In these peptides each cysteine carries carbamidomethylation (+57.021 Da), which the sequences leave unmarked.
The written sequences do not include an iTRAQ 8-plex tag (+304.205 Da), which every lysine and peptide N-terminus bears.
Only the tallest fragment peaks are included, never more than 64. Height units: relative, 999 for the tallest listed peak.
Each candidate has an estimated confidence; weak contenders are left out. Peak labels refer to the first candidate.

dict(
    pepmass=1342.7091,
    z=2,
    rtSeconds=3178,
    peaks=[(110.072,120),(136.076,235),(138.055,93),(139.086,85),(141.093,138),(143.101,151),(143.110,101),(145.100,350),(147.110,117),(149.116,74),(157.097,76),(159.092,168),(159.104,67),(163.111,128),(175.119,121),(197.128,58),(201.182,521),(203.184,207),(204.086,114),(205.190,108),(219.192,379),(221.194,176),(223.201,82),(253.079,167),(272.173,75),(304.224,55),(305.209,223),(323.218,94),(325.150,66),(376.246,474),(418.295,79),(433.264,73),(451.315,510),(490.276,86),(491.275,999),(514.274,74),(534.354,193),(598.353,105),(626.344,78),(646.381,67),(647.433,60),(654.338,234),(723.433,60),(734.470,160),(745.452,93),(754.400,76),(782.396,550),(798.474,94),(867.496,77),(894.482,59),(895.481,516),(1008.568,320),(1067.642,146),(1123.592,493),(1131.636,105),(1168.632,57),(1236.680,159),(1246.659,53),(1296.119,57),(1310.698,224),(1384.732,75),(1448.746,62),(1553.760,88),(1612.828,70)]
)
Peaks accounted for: y1 +K at 451.315 | y2 +M(ox) at 598.353 | y4 +SL at 798.474 | y7 +GYL at 1131.636 | y8 +D at 1246.659 | b1 +A at 376.246 | b2 +D at 491.275 | b3 +Y at 654.338 | b4 +Q at 782.396 | b5 +L at 895.481 | b6 +I at 1008.568 | b7 +D at 1123.592 | b8 +I at 1236.680 | b11 +SDD at 1553.760 | y2-CH4SO at 534.354 | y3-CH4SO at 647.433 | y4-CH4SO at 734.470 | y7-CH4SO at 1067.642 | y10-CH4SO at 1384.732 | y12-CH4SO at 1612.828 | a3 at 626.344 | a4 at 754.400 | precursor-CH4SO 2+ at 1310.698 | Imm-Y at 136.076
Peptide: ADYQLIDISDDGYLSLM(ox)K
ID confidence: 0.99
Modifications: oxidation on M17 | Monoisotopic mass: 2683.3876 Da | Mass error: +6.0 ppm | Intensity explained: 55% | Cleavages seen: 13 of 17 | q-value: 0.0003 | Residues the ladder does not order: S9-D10, G12-L14, S15-L16

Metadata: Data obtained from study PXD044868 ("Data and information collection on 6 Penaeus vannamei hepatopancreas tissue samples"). Taxonomy: Penaeus vannamei. Sample details: material: hepatopancreas; treatment: white spot syndrome virus infection; time: 12 h post infection. Protein cleavage by trypsin. Data acquired on Q Exactive HF.